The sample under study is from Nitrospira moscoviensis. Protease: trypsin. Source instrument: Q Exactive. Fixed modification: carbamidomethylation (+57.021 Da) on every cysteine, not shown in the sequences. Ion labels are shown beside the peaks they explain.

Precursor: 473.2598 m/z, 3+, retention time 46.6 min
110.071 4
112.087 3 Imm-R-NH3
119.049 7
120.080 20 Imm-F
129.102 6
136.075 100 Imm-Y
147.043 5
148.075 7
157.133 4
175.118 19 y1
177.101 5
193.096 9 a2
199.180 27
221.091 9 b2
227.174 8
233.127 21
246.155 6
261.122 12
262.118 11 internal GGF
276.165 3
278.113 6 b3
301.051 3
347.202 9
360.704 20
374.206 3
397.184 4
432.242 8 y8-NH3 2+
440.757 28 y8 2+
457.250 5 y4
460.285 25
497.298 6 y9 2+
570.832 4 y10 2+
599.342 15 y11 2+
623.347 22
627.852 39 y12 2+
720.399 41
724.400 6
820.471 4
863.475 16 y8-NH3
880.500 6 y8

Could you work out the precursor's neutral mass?
With 1.00728 as the proton mass, (m/z − 1.00728) × 3 = 1416.758 Da.

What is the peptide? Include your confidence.
YGGFIPGIRPGQR
Probability: 0.99
Other possibilities: nothing close
Probable second peptide in the scan: IIPYLATR (2+, m/z 473.79): b2 227.174, y2 276.165, y3 347.202, y4 460.285, y5 623.347, y6 720.399